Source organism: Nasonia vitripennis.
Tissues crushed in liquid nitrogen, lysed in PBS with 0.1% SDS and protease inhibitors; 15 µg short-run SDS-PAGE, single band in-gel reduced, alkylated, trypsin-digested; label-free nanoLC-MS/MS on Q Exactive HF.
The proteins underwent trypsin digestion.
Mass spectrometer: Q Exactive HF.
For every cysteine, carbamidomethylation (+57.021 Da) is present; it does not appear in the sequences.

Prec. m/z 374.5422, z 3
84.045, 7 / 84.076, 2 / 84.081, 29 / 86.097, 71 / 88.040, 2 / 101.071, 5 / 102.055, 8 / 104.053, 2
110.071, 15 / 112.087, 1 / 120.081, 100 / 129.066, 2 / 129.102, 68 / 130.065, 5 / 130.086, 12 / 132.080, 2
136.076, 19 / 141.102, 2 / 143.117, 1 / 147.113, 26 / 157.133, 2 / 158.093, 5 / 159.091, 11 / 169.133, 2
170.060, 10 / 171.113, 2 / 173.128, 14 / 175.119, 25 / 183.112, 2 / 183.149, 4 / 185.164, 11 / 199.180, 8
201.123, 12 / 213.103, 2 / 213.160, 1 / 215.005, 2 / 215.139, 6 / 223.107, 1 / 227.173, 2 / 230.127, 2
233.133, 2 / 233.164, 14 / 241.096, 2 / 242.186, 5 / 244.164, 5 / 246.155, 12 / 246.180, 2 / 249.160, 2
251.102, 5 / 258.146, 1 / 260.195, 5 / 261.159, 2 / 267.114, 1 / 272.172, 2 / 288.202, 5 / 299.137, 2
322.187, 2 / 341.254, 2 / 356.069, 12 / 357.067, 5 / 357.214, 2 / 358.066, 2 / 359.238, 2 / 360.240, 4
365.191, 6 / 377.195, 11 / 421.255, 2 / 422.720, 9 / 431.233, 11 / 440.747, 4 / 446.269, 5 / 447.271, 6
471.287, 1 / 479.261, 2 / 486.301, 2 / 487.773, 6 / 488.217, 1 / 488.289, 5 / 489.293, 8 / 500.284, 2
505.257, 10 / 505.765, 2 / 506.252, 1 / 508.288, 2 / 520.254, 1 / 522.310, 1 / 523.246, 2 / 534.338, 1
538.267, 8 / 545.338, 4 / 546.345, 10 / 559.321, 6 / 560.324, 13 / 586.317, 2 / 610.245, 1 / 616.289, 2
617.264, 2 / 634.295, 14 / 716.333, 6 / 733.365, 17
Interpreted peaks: 120.081 [F immonium]; 86.097 [L/I immonium]; 84.081 [K-17 immonium]; 175.119 [y1]; 733.365 [y6]; 634.295 [y5]; 233.164 [a2]; 246.155 [y2]; 377.195 [y3]; 431.233 [y7^2+]; 505.257 [y4]; 422.720 [y7-17^2+]; 102.055 [E immonium]; 84.045 [E-18 immonium]; 716.333 [y6-17]; 487.773 [y8^2+]; 158.093 [y1-17]; 242.186 [int(LK)]; 101.071 [Q immonium]; 479.261 [y8-17^2+]; 617.264 [y5-17]; 261.159 [b2]; 104.053 [M immonium]; 357.214 [int(KVE)]; 341.254 [int(LKV)]; 616.289 [y5-18]; 488.217 [int(VEQM)]; 112.087 [R-17 immonium]
Sequence: FLKVEQMAR [0.99]
Calculated monoisotopic mass: 1120.6063 Da
Error: -1.4 ppm
Intensity explained: 48%
Cleavages seen: 8 of 8
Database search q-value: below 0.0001
Protein match: MICOS complex subunit MIC60 (100123668, A0A7M7LUE4)
Residues: 621-629
Neutral mass: 1120.605 Da
Residues whose order the peaks leave open: none